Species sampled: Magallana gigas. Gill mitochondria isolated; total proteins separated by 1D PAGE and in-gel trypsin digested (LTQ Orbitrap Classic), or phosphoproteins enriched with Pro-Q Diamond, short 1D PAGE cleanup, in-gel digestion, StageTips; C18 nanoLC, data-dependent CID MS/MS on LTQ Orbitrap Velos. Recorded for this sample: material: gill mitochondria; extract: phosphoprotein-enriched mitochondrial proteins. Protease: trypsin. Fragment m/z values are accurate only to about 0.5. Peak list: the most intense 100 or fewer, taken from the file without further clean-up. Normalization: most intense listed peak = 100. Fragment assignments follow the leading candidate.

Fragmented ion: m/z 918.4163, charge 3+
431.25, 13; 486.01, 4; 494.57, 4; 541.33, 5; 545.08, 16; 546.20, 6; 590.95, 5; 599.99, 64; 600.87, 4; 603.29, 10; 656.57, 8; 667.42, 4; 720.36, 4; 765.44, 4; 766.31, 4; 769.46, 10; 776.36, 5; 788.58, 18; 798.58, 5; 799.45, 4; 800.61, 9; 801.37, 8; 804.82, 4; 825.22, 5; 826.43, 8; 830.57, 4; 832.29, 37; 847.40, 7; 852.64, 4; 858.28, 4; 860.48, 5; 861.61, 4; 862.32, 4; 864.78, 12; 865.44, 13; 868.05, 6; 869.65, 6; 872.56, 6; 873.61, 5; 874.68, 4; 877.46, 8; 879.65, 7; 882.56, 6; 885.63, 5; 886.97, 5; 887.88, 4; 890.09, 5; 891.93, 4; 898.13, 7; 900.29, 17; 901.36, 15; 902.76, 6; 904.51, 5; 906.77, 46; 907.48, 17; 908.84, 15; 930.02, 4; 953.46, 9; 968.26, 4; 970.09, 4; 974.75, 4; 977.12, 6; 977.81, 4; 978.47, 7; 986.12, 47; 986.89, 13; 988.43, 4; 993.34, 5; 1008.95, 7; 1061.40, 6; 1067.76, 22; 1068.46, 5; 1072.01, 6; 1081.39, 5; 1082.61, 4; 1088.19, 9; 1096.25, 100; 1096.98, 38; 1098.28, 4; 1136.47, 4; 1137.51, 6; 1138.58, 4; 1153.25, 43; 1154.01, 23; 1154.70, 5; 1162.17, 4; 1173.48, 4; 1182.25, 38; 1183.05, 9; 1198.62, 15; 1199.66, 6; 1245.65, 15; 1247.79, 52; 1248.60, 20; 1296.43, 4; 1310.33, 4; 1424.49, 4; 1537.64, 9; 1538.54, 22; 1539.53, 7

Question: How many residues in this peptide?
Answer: 24 residues.

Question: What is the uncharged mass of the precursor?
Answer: Taking the proton mass 1.00728 off the m/z and then multiplying by 3 gives 2752.227 Da.

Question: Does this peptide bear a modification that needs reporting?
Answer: Yes; carbamidomethylation on C11.

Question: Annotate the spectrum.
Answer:
ion	m/z
y_4	431.25
b_5-H2O	545.08
y_11++	599.99
y_6	603.29
y_12++	656.57
y_13++	720.36
b_13-H2O++ or y_20+++	769.46
y_21+++	788.58
y_14++	800.61
y_22+++	832.29
y_8	860.48
y_8 isotope	861.61
y_15++	864.78
y_17++	986.12
y_9	988.43
y_18++	1067.76
y_19++	1096.25
b_20-H2O++ or y_20++	1153.25
b_20++	1162.17
y_21++	1182.25
y_11	1198.62
y_11 isotope	1199.66
b_22-H2O++	1245.65
y_22++	1247.79
b_11-H2O	1296.43
b_13-H2O	1537.64
b_13-NH3	1538.54
b_13-NH3 isotope	1539.53

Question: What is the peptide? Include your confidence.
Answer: QMMGDGYNQEC[Carbamidomethyl]QIPLKEQGDGQKV
P(correct): 99%

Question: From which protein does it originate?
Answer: Sodium-and chloride-dependent glycine transporter 2 (A0A8W8L0F0), residues 576 to 599; the same sequence is also encoded elsewhere (other genes: 1).

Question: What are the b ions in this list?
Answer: b20.

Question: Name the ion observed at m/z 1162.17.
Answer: m/z: 1162.17 | Ion: b_20++ | Description: the first 20 residues (QMMGDGYNQECQIPLKEQGD), charge 2+

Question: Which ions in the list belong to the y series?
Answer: y4, y6, y8, y9, y11, y12, y13, y14, y15, y17, y18, y19, y21 and y22.